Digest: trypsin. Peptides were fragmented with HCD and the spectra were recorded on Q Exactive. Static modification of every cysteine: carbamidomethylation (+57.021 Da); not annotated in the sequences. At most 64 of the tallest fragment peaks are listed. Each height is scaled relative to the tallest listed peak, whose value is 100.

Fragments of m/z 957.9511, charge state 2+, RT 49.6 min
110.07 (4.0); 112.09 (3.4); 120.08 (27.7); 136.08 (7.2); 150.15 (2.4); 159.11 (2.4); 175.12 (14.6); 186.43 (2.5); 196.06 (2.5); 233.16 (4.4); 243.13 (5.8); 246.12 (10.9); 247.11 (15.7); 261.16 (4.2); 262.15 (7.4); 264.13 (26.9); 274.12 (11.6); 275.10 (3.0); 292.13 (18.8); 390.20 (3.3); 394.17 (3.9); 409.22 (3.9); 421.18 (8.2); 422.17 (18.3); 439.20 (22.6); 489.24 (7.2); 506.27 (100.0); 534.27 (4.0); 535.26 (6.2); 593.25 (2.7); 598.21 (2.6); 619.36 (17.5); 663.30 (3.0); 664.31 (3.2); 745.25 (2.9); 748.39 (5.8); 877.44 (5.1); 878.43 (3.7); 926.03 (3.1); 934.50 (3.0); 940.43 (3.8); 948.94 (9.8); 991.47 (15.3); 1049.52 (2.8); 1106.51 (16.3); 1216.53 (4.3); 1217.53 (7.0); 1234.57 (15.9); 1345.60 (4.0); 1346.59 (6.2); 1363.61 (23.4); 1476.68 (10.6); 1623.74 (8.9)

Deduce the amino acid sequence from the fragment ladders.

The neutral mass of the precursor (m/z 957.9511, 2+) is 1913.888 Da.

y ladder from the C-terminus, baseline water + proton = 19.018:
y1 175.12: +156.10 = R
y2 262.15: +87.03 = S
y3 409.22: +147.07 = F
y4 506.27: +97.05 = P
y5 619.36: +113.09 = L/I
y6 748.39: +129.03 = E
y7 877.44: +129.05 = E
y8 991.47: +114.03 = N
y9 1106.51: +115.04 = D
y10 1234.57: +128.06 = Q
y11 1363.61: +129.04 = E
y12 1476.68: +113.07 = L/I
y13 1623.74: +147.06 = F
Interval from the last y ion to the full peptide (MH+): 291.15 = a gap that fits K + Y (order open)

We read the b series from the N-terminus, starting from a proton (1.007):
b2 292.13: +291.12 = a gap that fits Q + Y (order open)
b3 439.20: +147.07 = F

Partial sequence: [291.12 Da]FLEQDNEELPFSR. Read L as L or I.

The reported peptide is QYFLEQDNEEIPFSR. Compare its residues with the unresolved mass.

291.12 = QY (calculated 291.122)
Its calculated mass is 1913.880 Da, and the precursor gives 1913.888.

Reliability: 99%
Marked peaks: imm(R-NH3) = 112.09, imm(F) = 120.08, imm(Y) = 136.08, y1 = 175.12, internal FL-CO = 233.16, internal LE = 243.13, internal FL = 261.16, y2 = 262.15, a2 = 264.13, b2-H2O = 274.12, b2-NH3 = 275.10, b2 = 292.13, internal FLE = 390.20, y3 = 409.22, b3-H2O = 421.18, b3-NH3 = 422.17, b3 = 439.20, y4-NH3 = 489.24, y4 = 506.27, b4-H2O = 534.27, b4-NH3 = 535.26, y5 = 619.36, b5-H2O = 663.30, b5-NH3 = 664.31, y6 = 748.39, y7 = 877.44, precursor-H2O++ = 948.94, y8 = 991.47, y9 = 1106.51, y10-NH3 = 1217.53, y10 = 1234.57, y11-H2O = 1345.60, y11-NH3 = 1346.59, y11 = 1363.61, y12 = 1476.68, y13 = 1623.74